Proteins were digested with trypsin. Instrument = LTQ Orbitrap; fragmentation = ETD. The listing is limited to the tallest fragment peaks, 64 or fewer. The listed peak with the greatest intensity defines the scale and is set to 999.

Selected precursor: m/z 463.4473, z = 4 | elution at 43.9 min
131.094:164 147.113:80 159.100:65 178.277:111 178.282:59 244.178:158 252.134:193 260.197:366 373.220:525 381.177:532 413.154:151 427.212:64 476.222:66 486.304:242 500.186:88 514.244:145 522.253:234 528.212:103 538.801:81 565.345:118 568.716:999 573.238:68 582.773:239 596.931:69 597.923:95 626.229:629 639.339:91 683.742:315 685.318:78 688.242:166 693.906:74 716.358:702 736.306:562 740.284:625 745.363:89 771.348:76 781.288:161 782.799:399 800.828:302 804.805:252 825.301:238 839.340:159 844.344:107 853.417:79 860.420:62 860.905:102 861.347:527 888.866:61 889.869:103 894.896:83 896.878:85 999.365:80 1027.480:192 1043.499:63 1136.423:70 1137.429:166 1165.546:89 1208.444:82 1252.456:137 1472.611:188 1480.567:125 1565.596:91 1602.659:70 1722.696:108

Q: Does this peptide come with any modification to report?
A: Yes. Mods: oxidation on M4 and carbamidomethylation on C5.

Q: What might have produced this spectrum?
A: FSEM(ox)C(cam)HSSHDDLEIK
Estimated confidence: 0.99
Other possibilities: nothing close

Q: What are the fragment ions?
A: 147.113 is y1 | 260.197 is y2 | 1043.499 is y9 | 131.094 is z1 | 244.178 is z2 | 373.220 is z3 | 486.304 is z4 | 716.358 is z6 | 853.417 is z7 | 427.212 is z7++ | 1027.480 is z9 | 514.244 is z9++ | 582.773 is z10++ | 736.306 is z12++ | 800.828 is z13++ | 844.344 is z14++ | 252.134 is c2 | 381.177 is c3 | 528.212 is c4 | 688.242 is c5 | 825.301 is c6 | 413.154 is c6++ | 999.365 is c8 | 500.186 is c8++ | 1136.423 is c9 | 568.716 is c9++ | 626.229 is c10++ | 683.742 is c11++ | 740.284 is c12++ | 804.805 is c13++ | 861.347 is c14++ | 1165.546 is z10+H | 1472.611 is z12+H

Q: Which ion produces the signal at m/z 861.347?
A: The peak at m/z 861.347 comes from c14++, that is, the first 14 residues (FSEMCHSSHDDLEI), charge 2+.

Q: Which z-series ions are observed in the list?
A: z1, z2, z3, z4, z6, z7, z9, z10, z12, z13 and z14.